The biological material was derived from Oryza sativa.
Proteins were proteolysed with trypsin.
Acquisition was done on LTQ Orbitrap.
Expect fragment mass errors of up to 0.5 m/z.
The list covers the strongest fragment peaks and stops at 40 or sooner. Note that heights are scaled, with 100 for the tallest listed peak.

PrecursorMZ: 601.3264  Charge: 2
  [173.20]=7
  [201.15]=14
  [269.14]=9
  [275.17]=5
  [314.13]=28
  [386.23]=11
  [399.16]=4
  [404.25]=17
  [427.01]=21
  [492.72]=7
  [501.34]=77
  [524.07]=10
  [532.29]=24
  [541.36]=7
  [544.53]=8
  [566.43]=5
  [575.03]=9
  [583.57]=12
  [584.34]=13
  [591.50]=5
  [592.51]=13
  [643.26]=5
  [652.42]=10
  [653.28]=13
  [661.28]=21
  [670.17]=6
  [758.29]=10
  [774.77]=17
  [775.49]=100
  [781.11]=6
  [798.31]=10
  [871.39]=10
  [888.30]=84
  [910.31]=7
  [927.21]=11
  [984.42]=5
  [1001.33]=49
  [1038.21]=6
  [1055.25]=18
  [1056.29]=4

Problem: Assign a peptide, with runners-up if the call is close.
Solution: SLLLNEQEQK
Confidence in the match: 0.99

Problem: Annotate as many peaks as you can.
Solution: a2 = 173.20 | b2 = 201.15 | y2 = 275.17 | b3 = 314.13 | y3-18 = 386.23 | a4 = 399.16 | y3 = 404.25 | b4 = 427.01 | y8^2 = 501.34 | b5-17 = 524.07 | y4 = 532.29 | b5 = 541.36 | parent-18^2 = 592.51 | y5-18 = 643.26 | b6-18 = 652.42 | b6-17 = 653.28 | y5 = 661.28 | b6 = 670.17 | y6-17 = 758.29 | y6 = 775.49 | b7-17 = 781.11 | b7 = 798.31 | y7-17 = 871.39 | y7 = 888.30 | b8-17 = 910.31 | b8 = 927.21 | y8-17 = 984.42 | y8 = 1001.33 | b9 = 1055.25 | b9 isotope = 1056.29